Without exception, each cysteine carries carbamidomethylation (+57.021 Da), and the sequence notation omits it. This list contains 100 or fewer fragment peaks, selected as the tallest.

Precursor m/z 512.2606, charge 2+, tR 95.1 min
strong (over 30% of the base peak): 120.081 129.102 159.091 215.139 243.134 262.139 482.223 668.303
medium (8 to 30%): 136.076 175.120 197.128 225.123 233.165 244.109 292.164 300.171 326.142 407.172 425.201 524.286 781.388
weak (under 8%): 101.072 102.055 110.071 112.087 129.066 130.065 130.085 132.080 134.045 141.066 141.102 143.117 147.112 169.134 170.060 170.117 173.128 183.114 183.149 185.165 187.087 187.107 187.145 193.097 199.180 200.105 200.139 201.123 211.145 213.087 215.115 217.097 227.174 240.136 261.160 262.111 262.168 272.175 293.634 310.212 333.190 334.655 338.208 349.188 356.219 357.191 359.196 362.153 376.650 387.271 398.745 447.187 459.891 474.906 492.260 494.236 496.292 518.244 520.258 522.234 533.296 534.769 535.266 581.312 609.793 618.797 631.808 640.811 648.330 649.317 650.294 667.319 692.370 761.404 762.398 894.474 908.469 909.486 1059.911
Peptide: ELLWGYKD (prob. 0.99)
Modifications: none; Formula: C49H70N10O14; Calculated mass: 1022.5073 Da; Bonds covered: 7 of 7; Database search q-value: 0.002; Measured neutral mass: 1022.507 Da
Labelled peaks: 134.045: y1, 262.139: y2, 425.201: y3, 482.223: y4, 668.303: y5, 334.655: y5^2, 781.388: y6, 894.474: y7, 243.134: b2, 356.219: b3, 650.294: y5-18, 326.142: y5-17^2, 225.123: b2-18, 338.208: b3-18, 524.286: b4-18, 581.312: b5-18, 102.055: a1, 215.139: a2, 199.180: int(LL-28), 227.174: int(LL), 244.109: int(WG), 272.175: int(LW-28), 292.164: int(YK), 300.171: int(LW), 349.188: int(GYK), 357.191: int(LWG), 407.172: int(WGY), 520.258: int(LWGY), 535.266: int(WGYK), 136.076: imm(Y), 159.091: imm(W)

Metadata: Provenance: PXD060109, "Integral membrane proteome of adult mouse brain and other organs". The sample analysed here came from Mus musculus. Sample details: genotype: wild type; material: lung; extract: integral membrane fraction (carbonate-extracted); time: adult. For digestion, trypsin was used.